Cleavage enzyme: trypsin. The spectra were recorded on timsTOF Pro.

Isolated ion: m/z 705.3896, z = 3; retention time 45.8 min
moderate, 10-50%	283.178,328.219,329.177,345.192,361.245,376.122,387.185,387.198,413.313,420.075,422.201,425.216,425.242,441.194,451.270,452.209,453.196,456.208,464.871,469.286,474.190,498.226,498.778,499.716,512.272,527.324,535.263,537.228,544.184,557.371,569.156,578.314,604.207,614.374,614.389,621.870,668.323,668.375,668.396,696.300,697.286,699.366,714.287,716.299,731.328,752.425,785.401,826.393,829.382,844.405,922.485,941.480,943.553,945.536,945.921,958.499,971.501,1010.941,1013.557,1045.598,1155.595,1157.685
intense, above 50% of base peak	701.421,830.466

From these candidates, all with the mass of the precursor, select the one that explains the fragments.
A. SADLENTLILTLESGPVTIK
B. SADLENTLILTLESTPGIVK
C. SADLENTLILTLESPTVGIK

SADLENTLILTLESGPVTIK (A). Matched b and y ion counts: 10 for A, 8 for B and 8 for C.

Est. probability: 99%
Interpreted peaks: y3 = 361.245; b4 = 387.185; b5-H2O = 498.226; y5 = 557.371; y6 = 614.389; y7 = 701.421; b7-NH3 = 714.287; b7 = 731.328; b8-H2O = 826.393; y8 = 830.466; b8 = 844.405; y9 = 943.553; y11 = 1157.685